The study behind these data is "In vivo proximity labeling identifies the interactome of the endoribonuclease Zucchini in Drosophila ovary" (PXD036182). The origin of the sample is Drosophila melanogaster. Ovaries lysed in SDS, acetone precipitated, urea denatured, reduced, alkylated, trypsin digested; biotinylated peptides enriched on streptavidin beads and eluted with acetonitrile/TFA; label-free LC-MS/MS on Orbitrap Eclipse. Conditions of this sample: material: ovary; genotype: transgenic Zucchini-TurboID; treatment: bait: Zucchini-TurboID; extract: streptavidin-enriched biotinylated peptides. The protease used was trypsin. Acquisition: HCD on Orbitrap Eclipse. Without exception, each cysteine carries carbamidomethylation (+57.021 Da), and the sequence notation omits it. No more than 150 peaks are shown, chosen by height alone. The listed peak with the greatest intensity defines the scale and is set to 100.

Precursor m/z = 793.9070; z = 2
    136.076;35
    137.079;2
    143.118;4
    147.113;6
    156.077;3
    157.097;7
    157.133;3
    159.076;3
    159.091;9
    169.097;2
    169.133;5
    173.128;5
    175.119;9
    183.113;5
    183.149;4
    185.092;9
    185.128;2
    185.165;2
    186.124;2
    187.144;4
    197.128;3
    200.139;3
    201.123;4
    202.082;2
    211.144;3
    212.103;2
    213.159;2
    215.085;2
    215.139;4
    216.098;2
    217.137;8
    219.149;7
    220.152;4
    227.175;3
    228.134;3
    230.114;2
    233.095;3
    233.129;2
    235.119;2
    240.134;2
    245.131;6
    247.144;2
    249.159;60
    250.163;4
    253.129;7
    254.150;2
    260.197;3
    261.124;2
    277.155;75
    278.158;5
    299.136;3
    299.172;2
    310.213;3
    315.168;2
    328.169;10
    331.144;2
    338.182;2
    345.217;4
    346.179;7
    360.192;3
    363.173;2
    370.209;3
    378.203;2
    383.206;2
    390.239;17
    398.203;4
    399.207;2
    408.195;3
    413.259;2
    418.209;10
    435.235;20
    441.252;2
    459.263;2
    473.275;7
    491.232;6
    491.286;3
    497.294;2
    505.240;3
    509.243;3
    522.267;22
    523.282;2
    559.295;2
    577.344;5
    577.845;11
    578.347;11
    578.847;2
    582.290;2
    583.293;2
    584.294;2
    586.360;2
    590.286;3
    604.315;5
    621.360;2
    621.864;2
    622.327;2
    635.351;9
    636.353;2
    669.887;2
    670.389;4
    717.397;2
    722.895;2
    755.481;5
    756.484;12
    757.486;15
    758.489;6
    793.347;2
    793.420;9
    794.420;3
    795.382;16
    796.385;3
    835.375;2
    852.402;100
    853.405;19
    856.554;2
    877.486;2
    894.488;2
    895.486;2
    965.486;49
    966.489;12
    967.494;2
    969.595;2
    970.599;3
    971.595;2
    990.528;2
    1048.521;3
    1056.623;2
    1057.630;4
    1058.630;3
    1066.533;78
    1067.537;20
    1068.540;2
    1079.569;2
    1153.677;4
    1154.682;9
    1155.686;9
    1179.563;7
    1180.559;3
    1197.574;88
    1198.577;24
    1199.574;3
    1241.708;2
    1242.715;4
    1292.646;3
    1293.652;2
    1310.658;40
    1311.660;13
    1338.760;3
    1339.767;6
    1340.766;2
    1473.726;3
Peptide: LYIMTLGCLSPYR (99%)
Mods: only the fixed ones | Chemical formula: C72H115N17O19S2 | Mass error: -0.1 ppm | Matched intensity: 72% | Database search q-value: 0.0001 | Species: Drosophila melanogaster | Observed mass: 1585.799 Da
Ion assignments: imm(Y) = 136.08; imm(Y) iso1 = 137.08; internal SP-CO = 157.10; internal LS-CO = 173.13; y1 = 175.12; internal LS-H2O = 183.11; internal SP = 185.09; internal TL-CO = 187.14; internal TL-H2O = 197.13; internal LS = 201.12; internal MT-H2O = 215.09; internal TL = 215.14; internal IM-CO = 217.14; internal MT = 233.10; internal PY-CO = 233.13; internal IM = 245.13; a2 = 249.16; a2 iso1 = 250.16; internal PY = 261.12; b2 = 277.16; b2 iso1 = 278.16; internal IMT-H2O = 328.17; internal LGC = 331.14; y2 = 338.18; internal IMT = 346.18; b3 = 390.24; internal YIM = 408.20; y3-NH3 = 418.21; y3 = 435.24; internal IMTL = 459.26; y4-NH3 = 505.24; internal YIMT = 509.24; y4 = 522.27; y10-H2O²⁺ = 590.29; b5-H2O = 604.32; b5 = 622.33; y5 = 635.35; y5 iso1 = 636.35; b6-H2O = 717.40; y7-NH3 = 835.38; y7 = 852.40; y7 iso1 = 853.41; y8 = 965.49; y8 iso1 = 966.49; y8 iso2 = 967.49; y9-H2O = 1048.52; y9 = 1066.53; y9 iso1 = 1067.54; y9 iso2 = 1068.54; y10-H2O = 1179.56; y10-H2O iso1 = 1180.56; y10 = 1197.57; y10 iso1 = 1198.58; y10 iso2 = 1199.57; y11-H2O = 1292.65; y11-H2O iso1 = 1293.65; y11 = 1310.66; y11 iso1 = 1311.66; y12 = 1473.73